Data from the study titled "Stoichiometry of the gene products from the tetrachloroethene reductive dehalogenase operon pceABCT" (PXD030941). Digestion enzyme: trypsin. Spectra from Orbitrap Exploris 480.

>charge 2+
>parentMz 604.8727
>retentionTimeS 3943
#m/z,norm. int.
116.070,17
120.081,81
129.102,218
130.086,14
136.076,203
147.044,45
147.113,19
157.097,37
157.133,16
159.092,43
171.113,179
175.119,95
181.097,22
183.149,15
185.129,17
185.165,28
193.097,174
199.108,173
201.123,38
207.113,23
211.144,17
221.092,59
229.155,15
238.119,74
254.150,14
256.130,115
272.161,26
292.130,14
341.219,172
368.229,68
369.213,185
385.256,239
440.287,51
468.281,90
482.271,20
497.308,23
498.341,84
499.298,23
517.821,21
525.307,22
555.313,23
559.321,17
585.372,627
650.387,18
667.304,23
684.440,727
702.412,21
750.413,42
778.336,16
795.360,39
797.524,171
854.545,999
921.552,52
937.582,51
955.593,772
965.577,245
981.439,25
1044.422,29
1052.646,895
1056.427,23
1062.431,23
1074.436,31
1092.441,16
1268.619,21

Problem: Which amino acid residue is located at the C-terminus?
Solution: Arginine, R.

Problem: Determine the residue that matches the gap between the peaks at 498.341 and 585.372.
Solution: The observed gap, 87.031, agrees with the residue mass of serine (S), 87.032.

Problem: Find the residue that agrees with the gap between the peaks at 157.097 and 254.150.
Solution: Gap: 97.053 | Match: proline (P) | Residue mass: 97.053

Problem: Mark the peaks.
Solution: {"175.119": "y1 +R", "385.256": "y3 +PL", "498.341": "y4 +I", "585.372": "y5 +S", "684.440": "y6 +V", "797.524": "y7 +L", "854.545": "y8 +G", "955.593": "y9 +T", "1052.646": "y10 +P", "157.097": "b2 +GV", "254.150": "b3 +P", "525.307": "b6 +TGL", "368.229": "y3-NH3", "937.582": "y9-H2O", "517.821": "y10-H2O++", "129.102": "a2", "497.308": "a6", "171.113": "internal GL", "181.097": "internal PT-H2O", "183.149": "internal IP-CO", "199.108": "internal PT", "201.123": "internal SI", "211.144": "internal IP", "238.119": "internal PTG-H2O", "256.130": "internal PTG", "272.161": "internal TGL", "369.213": "internal PTGL", "468.281": "internal PTGLV", "555.313": "internal PTGLVS"}

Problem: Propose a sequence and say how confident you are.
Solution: GVPTGLVSIPLR - very high

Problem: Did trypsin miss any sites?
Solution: Zero.

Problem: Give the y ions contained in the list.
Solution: y1, y3, y4, y5, y6, y7, y8, y9 and y10.

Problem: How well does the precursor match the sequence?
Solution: Computed m/z 604.8717, giving +1.6 ppm error.

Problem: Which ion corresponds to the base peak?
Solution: m/z 854.545 = y8; the last 8 residues (GLVSIPLR), charge 1+.